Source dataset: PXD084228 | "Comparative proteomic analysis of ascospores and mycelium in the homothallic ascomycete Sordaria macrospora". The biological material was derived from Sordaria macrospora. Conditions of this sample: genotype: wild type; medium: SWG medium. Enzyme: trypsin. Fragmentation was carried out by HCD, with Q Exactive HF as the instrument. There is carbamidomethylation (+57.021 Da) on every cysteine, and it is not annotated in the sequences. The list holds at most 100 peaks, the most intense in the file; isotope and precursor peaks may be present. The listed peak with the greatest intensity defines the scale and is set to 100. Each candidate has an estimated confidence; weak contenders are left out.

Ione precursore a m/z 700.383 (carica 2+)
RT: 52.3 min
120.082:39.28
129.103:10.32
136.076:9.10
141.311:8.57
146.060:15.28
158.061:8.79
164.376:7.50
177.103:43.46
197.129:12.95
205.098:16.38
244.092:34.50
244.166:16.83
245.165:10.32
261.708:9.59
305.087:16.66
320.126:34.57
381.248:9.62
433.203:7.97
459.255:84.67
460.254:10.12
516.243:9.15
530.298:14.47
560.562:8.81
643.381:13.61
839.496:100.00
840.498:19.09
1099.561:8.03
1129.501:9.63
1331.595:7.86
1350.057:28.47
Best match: GFDQLPVLAPTGGK
Probability correct: 90%
Formula: C64H102N16O19 | Monoisotopic mass: 1398.7507 Da | Backbone bonds with an ion: 6 of 13 | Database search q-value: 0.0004 | Species: Sordaria macrospora | Neutral mass: 1398.751 Da
Annotation: 120.082 immonium F, 129.103 y1-H2O, 177.103 a2, 197.129 int. PV, 205.098 b2, 244.092 int. DQ, 320.126 b3, 381.248 int. PVLA, 459.255 y5, 460.254 y5 13C, 530.298 y6, 643.381 y7, 839.496 y9, 840.498 y9 13C